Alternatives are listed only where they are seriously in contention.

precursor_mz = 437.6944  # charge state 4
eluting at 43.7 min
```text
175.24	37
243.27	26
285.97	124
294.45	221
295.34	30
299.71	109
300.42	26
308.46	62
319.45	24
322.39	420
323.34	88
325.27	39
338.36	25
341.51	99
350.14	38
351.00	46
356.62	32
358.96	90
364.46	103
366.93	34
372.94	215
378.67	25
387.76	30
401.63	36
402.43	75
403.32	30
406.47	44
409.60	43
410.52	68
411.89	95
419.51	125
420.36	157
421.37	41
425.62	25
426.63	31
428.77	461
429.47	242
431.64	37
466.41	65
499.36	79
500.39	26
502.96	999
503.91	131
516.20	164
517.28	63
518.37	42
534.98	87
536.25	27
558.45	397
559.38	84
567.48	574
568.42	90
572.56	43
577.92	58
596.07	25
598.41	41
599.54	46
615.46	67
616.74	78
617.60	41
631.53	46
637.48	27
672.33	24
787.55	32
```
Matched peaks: b6++ at 372.94, y10+++ at 411.89, y8++ at 502.96, b4 at 516.20, b4 isotope at 517.28, y9-H2O++ at 558.45, y9++ at 567.48, b5 at 615.46
Peptide call: C(cam)KLNVEGEHC(cam)DVC(cam)K
Estimated confidence: 99%
Chemical formula: C69H114N22O25S3 | Calculated mass: 1746.7488 Da | Precursor mass error: -0.2 ppm | Matched intensity: 38% | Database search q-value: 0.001 | Source protein: Laminin subunit beta-1 (LAMB1, P07942) | Residues: 428-441 | Organism: Homo sapiens | Measured neutral mass: 1746.748 Da | Residues whose order the peaks leave open: C1-N4, G7-K14

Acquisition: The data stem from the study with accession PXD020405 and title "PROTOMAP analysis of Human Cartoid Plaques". Organism(s): Homo sapiens. The sample: material: carotid atherosclerotic plaque tissue; clinical group: carotid atherosclerosis; method: SDS-PAGE in-gel tryptic digest, label-free LC-MS/MS; fraction: gel band 1. Protein cleavage by trypsin. Fragmentation technique: CID. Fragment m/z values are accurate only to about 0.5.